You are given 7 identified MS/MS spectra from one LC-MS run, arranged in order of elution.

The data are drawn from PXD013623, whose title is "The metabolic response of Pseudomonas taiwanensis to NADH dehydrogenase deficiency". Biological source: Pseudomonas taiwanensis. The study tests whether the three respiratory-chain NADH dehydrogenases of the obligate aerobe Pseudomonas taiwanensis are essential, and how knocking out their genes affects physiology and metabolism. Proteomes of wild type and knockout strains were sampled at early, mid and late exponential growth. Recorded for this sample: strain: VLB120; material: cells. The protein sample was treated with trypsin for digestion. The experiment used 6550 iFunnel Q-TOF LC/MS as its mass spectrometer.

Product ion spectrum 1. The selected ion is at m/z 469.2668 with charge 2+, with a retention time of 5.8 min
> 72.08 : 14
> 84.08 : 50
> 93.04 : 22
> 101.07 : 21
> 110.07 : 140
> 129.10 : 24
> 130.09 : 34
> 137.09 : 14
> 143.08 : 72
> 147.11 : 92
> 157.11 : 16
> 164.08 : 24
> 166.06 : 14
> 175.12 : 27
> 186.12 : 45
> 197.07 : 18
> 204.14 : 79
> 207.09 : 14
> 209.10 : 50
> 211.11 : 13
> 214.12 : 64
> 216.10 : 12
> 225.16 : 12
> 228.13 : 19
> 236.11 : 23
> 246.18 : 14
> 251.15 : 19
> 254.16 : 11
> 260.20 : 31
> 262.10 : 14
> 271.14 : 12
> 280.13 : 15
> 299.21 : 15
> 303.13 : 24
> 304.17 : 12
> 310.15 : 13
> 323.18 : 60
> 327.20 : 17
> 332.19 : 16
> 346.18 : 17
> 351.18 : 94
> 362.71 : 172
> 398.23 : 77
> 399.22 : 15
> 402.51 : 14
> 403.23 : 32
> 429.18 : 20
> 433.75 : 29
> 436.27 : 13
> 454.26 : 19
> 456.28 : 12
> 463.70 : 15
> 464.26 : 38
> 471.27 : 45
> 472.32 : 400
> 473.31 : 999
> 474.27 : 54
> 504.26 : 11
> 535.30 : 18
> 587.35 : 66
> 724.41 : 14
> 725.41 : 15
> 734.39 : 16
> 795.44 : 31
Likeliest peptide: AAAHLAAGAGK (prob. 90%)
Ions assigned:
mz,ion
362.71,y8^2
110.07,imm(H)
351.18,b4
147.11,y1
204.14,y2
398.23,y9^2
143.08,b2
587.35,y7
214.12,b3
323.18,b8-18^2
474.27,y6
84.08,imm(K-17)
186.12,a3
464.26,b5
130.09,y1-17
403.23,y5
795.44,y9
433.75,y10^2
129.10,y1-18
535.30,b6
332.19,y4
734.39,b9
724.41,y8
436.27,a5
271.14,internal AAGA

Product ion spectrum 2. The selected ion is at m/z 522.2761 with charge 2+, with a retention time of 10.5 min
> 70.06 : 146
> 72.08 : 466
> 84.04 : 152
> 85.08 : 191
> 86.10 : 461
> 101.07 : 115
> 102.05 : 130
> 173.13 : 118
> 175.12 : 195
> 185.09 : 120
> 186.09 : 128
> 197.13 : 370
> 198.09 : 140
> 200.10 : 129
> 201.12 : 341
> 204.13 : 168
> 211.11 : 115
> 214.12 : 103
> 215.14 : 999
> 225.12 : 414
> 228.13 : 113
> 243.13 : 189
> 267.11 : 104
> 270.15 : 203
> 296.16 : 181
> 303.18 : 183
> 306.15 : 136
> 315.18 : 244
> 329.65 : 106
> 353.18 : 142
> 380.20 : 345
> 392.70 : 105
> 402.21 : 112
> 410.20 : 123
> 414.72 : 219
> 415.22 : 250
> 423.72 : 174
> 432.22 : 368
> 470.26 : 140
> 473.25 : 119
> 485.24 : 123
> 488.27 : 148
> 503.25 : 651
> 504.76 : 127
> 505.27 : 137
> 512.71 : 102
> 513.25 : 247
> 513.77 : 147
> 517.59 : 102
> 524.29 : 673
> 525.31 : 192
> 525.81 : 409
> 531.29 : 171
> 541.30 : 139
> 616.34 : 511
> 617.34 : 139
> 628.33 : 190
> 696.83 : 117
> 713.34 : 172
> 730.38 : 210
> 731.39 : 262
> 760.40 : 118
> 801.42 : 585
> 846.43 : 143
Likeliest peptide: EIANLAEQR (prob. 99%)
Ions assigned:
mz,ion
215.14,a2
503.25,y4
801.42,y7
616.34,y5
86.10,imm(L/I)
225.12,b2-18
432.22,y3
730.38,y6
175.12,y1
243.13,b2
303.18,y2
296.16,b3-18
713.34,y6-17
84.04,imm(E-18)
513.77,p-17^2
541.30,b5
102.05,a1
186.09,internal AN
485.24,y4-18
410.20,b4-18
101.07,imm(Q)
228.13,internal NL
392.70,y7-17^2

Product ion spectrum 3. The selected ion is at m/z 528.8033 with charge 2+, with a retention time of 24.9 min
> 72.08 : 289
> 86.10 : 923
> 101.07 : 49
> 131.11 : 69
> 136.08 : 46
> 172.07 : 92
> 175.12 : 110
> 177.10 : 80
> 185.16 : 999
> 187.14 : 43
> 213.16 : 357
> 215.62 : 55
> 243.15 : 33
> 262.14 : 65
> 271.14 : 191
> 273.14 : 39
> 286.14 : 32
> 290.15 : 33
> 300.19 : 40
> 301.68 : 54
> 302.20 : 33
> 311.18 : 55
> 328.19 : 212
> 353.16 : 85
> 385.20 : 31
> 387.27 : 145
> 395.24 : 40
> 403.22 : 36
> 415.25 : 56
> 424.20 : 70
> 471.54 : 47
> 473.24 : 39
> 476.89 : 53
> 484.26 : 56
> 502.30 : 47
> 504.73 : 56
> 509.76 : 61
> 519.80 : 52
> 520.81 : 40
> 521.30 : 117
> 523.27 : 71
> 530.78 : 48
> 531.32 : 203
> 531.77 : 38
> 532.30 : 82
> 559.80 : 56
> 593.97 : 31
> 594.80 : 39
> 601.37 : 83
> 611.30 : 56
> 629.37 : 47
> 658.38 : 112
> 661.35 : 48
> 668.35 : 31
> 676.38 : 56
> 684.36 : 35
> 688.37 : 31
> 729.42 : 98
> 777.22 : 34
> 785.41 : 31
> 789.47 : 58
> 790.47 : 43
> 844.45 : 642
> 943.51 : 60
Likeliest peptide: LVDAGVDIVR (prob. 99%)
Ions assigned:
mz,ion
185.16,a2
86.10,imm(L/I)
844.45,y8
213.16,b2
72.08,imm(V)
328.19,b3
387.27,y3
658.38,y6
175.12,y1
729.42,y7
601.37,y5
943.51,y9
519.80,p-18^2
502.30,y4
300.19,a3
286.14,internal VDA
385.20,internal GVDI

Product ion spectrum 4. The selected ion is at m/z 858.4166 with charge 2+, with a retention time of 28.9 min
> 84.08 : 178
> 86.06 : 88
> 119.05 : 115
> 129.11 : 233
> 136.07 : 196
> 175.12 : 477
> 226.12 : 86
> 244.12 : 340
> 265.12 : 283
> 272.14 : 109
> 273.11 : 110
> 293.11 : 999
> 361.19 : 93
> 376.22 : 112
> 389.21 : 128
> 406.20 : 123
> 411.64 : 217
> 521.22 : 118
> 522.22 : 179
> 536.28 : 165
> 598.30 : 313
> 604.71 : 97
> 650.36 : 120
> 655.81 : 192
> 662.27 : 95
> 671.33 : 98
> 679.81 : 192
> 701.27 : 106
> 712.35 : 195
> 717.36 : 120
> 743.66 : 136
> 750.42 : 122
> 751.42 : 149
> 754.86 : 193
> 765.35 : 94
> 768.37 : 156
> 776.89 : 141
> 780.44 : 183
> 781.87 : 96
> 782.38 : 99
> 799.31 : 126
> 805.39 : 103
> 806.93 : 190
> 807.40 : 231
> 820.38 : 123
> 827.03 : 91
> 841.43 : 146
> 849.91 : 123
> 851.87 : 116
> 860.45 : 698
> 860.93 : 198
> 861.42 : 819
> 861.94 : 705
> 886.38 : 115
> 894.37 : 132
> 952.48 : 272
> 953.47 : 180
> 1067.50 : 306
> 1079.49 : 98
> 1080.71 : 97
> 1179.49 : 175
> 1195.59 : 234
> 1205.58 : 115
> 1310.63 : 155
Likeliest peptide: YEIDKDSDTLFVDR (prob. 90%)
Ions assigned:
mz,ion
293.11,b2
175.12,y1
598.30,y10^2
1067.50,y9
265.12,a2
952.48,y8
1195.59,y10
136.07,imm(Y)
712.35,y12^2
655.81,y11^2
84.08,imm(K-17)
536.28,y4
768.37,y13-17^2
1310.63,y11
776.89,y13^2
389.21,y3
849.91,p-17^2
406.20,b3
750.42,y6
521.22,b4
273.11,y2-17
272.14,y2-18

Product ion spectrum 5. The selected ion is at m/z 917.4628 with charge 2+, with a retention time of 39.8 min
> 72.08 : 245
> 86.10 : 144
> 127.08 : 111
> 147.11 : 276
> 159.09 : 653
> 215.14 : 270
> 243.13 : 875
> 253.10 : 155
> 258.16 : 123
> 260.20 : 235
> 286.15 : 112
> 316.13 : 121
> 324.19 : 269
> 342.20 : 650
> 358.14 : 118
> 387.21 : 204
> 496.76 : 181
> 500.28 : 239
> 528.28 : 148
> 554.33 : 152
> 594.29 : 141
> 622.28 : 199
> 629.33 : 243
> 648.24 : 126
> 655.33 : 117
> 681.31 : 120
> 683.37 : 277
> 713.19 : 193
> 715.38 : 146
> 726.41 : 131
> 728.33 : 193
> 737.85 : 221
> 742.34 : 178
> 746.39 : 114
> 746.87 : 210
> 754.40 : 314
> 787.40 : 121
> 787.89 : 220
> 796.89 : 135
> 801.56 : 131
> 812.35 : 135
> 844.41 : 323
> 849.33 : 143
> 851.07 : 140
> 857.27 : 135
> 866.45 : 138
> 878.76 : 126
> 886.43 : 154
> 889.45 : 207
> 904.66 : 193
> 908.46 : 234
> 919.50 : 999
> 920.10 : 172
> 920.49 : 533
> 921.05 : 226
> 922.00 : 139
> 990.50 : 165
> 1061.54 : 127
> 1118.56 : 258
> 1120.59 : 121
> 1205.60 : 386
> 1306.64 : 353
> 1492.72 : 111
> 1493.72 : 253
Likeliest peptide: EIVWTSGATESDNLALK (prob. 99%)
Ions assigned:
mz,ion
243.13,b2
159.09,imm(W)
342.20,b3
1205.60,y12
1306.64,y13
844.41,b8
147.11,y1
215.14,a2
324.19,b3-18
1118.56,y11
72.08,imm(V)
629.33,b5
260.20,y2
908.46,p-18^2
737.85,y14-18^2
787.89,y15-17^2
746.87,y14^2
889.45,y8
990.50,y9
528.28,b4
86.10,imm(L/I)
594.29,y12-18^2
1061.54,y10
258.16,internal VW-28
787.40,y15-18^2
286.15,internal VW
1492.72,y14

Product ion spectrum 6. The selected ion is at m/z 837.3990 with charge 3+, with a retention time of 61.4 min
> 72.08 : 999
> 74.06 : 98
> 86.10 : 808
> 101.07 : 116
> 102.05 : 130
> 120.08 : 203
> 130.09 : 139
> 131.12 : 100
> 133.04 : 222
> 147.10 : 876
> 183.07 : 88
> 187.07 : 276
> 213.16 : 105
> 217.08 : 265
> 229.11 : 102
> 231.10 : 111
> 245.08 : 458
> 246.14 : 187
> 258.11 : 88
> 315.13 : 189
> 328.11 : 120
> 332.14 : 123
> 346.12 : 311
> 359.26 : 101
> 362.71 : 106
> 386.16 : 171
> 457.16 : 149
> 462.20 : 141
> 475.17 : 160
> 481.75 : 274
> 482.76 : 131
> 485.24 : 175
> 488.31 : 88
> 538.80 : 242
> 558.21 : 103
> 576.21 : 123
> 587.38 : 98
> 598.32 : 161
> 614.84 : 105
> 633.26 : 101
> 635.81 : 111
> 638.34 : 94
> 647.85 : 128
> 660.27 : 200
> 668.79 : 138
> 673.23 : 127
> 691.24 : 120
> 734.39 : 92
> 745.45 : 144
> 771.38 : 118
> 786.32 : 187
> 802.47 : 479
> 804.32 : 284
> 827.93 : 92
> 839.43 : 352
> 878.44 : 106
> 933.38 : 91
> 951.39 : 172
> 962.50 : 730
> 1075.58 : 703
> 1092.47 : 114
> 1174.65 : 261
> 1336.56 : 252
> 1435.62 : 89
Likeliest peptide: DETETDLFGEQAVLC[+57.0215]GGTVELVK (prob. 99%)
Ions assigned:
mz,ion
72.08,imm(V)
86.10,imm(L/I)
962.50,y9
1075.58,y10
802.47,y8
245.08,b2
346.12,b3
804.32,b7
187.07,internal GE
481.75,y9^2
217.08,a2
1174.65,y11
1336.56,b12
133.04,imm(C(cam))
120.08,imm(F)
315.13,internal GEQ
786.32,b7-18
951.39,b8
386.16,internal GEQA
475.17,b4
457.16,b4-18
745.45,y7
462.20,internal FGEQ
130.09,y1-17
102.05,imm(E)
673.23,b6-18
332.14,internal TET
576.21,b5
328.11,b3-18
691.24,b6
101.07,imm(Q)
231.10,internal ET
614.84,y12-17^2
558.21,b5-18
359.26,y3
74.06,y1^2
587.38,y5
933.38,b8-18
1435.62,b13
488.31,y4
258.11,internal EQ

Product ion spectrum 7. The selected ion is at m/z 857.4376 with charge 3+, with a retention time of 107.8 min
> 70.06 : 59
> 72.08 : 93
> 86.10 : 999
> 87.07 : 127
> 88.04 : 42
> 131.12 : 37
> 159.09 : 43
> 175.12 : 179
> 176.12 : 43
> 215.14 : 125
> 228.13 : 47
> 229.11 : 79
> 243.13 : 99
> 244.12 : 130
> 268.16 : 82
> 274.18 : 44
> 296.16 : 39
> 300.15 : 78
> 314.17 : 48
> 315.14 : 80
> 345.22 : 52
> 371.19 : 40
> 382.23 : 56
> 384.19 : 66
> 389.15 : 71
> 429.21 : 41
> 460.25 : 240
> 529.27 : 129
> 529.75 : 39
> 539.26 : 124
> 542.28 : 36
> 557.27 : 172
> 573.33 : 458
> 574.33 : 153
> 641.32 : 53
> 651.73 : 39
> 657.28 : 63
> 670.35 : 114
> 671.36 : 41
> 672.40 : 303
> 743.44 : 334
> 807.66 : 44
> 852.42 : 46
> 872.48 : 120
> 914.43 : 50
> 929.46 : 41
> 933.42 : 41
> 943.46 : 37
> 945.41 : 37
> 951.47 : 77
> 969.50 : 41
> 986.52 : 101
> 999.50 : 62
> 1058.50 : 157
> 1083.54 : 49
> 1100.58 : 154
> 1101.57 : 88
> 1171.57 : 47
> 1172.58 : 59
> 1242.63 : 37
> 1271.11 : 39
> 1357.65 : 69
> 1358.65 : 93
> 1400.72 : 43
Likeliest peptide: ELAGWIC[+57.0215]DILADLNNEAVIDAVR (prob. 90%)
Ions assigned:
mz,ion
86.10,imm(L/I)
573.33,y5
743.44,y7
672.40,y6
460.25,y4
175.12,y1
557.27,b5
1058.50,b9
1100.58,y10
529.27,a5
215.14,a2
539.26,b5-18
872.48,y8
670.35,b6
986.52,y9
243.13,b2
72.08,imm(V)
1358.65,b12 iso1
315.14,internal AGW
300.15,internal LAD
389.15,internal IC[+57.0215]D
1357.65,b12
1172.58,b10 iso1
345.22,y3
1083.54,y10-17
314.17,b3
228.13,internal LN
1171.57,b10
274.18,y2
159.09,imm(W)
88.04,imm(D)
969.50,y9-17
371.19,b4
296.16,b3-18
1242.63,b11
945.41,b8
542.28,y10-17^2